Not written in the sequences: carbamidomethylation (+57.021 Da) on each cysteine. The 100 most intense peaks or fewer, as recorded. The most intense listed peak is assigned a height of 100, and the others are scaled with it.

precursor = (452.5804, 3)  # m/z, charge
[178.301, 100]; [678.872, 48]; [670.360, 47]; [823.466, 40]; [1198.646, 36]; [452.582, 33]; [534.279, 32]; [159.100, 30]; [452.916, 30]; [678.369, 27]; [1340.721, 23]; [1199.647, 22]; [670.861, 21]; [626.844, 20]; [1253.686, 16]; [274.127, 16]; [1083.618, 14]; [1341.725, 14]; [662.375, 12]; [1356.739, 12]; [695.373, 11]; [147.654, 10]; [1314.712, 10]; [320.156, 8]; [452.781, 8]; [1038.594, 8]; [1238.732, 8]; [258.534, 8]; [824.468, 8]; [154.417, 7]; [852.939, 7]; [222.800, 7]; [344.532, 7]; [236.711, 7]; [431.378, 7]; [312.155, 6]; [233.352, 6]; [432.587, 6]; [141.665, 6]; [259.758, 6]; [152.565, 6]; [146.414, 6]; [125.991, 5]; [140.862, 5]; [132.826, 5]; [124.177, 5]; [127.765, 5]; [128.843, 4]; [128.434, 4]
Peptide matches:
* SNTYVIKLFDR [secure, 99%]
Chemical formula: C62H98N16O18
Calculated monoisotopic mass: 1354.7245 Da
Mass error: -3.8 ppm
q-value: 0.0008
Species: Homo sapiens
Observed mass: 1354.719 Da
Order not fixed by the main ion series: N2-T3, Y4-I6, L8-F9
Ion assignments: 823.466 [c7], 1198.646 [c10], 452.582 [parent^3+], 534.279 [z4], 159.100 [z1], 452.916 [parent^3+ isotope], 678.369 [parent^2+], 1199.647 [c10 isotope], 626.844 [z10^2+], 1253.686 [z10+1], 274.127 [z2], 1083.618 [c9], 695.373 [c6], 320.156 [c3], 1038.594 [z8+1], 824.468 [c7 isotope]

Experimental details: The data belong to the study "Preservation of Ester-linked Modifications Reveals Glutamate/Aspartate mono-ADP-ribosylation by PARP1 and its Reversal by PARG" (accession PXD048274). Sample species: Homo sapiens. Experimental condition: strain: U2OS; material: cells; genotype: HPF1 knockout; treatment: hydrogen peroxide; dose: 2 mM; time: 10 min; extract: nuclear soluble fraction, mono-ADP-ribose peptide enrichment. Peptides were produced with trypsin as the protease. Instrument: Orbitrap Fusion Lumos (fragmentation by ETD).